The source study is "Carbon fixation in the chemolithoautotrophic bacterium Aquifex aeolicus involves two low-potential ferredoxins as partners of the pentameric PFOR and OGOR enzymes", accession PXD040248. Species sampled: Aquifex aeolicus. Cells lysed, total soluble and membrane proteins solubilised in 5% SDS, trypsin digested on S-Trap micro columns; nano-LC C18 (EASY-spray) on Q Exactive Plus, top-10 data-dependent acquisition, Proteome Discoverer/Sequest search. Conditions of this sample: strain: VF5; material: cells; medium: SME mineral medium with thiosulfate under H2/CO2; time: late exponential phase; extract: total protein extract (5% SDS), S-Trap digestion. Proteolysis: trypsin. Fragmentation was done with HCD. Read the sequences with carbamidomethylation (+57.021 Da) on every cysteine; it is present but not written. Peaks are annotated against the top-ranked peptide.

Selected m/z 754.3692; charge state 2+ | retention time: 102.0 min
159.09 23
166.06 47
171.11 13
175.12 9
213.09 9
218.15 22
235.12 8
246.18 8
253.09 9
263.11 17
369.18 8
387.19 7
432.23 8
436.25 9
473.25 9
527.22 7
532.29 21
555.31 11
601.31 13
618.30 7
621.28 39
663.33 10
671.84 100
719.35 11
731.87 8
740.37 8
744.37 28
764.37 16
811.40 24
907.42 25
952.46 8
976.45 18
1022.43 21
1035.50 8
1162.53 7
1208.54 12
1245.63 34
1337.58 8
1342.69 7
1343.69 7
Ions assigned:
159.09 imm. W
166.06 b1
213.09 internal-PD
218.15 y2
235.12 a2
263.11 b2
436.25 internal-PPIQ
473.25 b4
527.22 internal-PDWQ
532.29 y4
601.31 b5
663.33 y11-NH3(2+)
671.84 y11(2+)
744.37 y6
764.37 b6
907.42 y7
976.45 b8
1035.50 y8
1162.53 b9
1245.63 y10
1342.69 y11
1343.69 y11 M+1
Best match: (+27.99)-HPPIQYPDWQAK
Estimated confidence: good
Lower-ranked matches: n/a
Formula: C71H98N18O19
Calculated mass: 1506.7256 Da
Precursor error: -1.1 ppm
Backbone bonds with an ion: 8 of 11
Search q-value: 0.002
From protein: Myo-inositol-1-phosphate synthase GAPDH-like domain-containing protein (aq_1763, O67641)
Residues the ladder does not order: P3-I4, P7-D8, A11-K12